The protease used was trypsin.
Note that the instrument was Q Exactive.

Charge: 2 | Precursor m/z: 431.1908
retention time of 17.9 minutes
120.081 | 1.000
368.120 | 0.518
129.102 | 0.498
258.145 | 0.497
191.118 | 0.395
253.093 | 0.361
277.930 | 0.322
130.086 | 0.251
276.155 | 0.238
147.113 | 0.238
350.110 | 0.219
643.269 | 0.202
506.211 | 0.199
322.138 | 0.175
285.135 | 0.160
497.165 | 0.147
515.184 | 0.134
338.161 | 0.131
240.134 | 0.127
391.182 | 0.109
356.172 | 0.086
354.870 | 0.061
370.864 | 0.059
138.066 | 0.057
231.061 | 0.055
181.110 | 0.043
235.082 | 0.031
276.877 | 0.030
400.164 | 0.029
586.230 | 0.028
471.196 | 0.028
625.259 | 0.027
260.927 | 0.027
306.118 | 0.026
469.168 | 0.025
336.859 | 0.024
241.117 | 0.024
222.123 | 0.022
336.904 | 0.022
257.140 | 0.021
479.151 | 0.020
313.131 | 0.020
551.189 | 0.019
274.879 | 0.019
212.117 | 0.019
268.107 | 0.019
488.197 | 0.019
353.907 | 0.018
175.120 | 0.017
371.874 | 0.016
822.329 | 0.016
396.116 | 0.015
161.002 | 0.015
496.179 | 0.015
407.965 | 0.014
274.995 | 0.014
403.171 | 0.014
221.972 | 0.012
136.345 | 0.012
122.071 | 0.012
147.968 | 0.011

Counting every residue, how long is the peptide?
Number of residues: 7.

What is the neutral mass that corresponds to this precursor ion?
Computed: 860.367 Da. Method: (m/z − 1.00728) × 2.

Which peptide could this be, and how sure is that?
AFHDDEK (secure, 99%)

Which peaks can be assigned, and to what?
120.081	imm F
368.120	int. HDD
129.102	y(1)-H2O
258.145	y(2)-H2O
191.118	a(2)
253.093	int. HD
130.086	y(1)-NH3
276.155	y(2)
147.113	y(1)
643.269	y(5)
506.211	y(4)
322.138	y(5)²⁺
285.135	int. FH
497.165	int. HDDE
338.161	b(3)-H2O
391.182	y(3)
356.172	b(3)
231.061	int. DD
400.164	int. FHD
586.230	b(5)
471.196	b(4)
625.259	y(5)-H2O
257.140	int. FH-CO
313.131	y(5)-H2O²⁺
488.197	y(4)-H2O

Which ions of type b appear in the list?
b3, b4 and b5.